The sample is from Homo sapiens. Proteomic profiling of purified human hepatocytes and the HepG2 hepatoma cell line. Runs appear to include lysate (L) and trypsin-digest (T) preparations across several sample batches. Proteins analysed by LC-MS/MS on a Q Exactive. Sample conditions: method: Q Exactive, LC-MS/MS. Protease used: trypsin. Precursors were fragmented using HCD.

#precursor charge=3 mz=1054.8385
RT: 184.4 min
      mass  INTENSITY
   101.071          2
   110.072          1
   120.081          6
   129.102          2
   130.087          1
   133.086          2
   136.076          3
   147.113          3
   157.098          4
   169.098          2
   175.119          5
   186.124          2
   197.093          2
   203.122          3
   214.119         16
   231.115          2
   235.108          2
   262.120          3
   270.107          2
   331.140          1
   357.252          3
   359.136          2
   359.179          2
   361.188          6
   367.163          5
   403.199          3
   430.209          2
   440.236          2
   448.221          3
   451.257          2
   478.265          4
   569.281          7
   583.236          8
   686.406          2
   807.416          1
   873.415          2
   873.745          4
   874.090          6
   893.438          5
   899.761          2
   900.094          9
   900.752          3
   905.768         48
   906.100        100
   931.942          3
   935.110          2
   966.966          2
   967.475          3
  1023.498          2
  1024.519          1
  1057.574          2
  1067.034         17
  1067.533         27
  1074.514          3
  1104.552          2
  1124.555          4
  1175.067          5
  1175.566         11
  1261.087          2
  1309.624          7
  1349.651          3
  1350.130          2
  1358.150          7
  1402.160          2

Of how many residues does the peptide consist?
Its length is 27 residues.

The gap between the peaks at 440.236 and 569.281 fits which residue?
Between the peaks lies a gap of 129.045, matching glutamate (E), for which the residue mass is 129.043.

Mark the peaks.
| m/z | ion |
|---|---|
| 175.12 | y1 |
| 440.24 | y3 |
| 569.28 | y4 |
| 893.44 | y14++ |
| 966.97 | y15++ |
| 1023.50 | y16++ |
| 1067.03 | y17++ |
| 1124.56 | y18++ |
| 1175.07 | y19++ |
| 1261.09 | y21++ |
| 1309.62 | y22++ |
| 1358.15 | y23++ |
| 214.12 | b2 |
| 361.19 | b3 |
| 448.22 | b4 |
| 1349.65 | y23-NH3++ |
| 197.09 | b2-NH3 |
| 430.21 | b4-H2O |
| 186.12 | a2 |
| 270.11 | int PGD |
| 367.16 | int PPGD |
| 403.20 | int FPGT |
| 583.24 | int PPGDTN[+0.9840] |
| 101.07 | imm. Q |
| 110.07 | imm. H |
| 120.08 | imm. F |
| 136.08 | imm. Y |
| 967.48 | y15++ iso1 |
| 1067.53 | y17++ iso1 |
| 1175.57 | y19++ iso1 |

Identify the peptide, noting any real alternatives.
VNFSPPGDTN[+0.9840]SLFPGTWYLERVDEQHR (99%)

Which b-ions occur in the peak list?
b2, b3 and b4.

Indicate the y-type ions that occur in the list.
y1, y3, y4, y14, y15, y16, y17, y18, y19, y21, y22 and y23.

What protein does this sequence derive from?
Hydroxymethylglutaryl-CoA synthase, mitochondrial (HMGCS2, P54868), residues 474 to 500.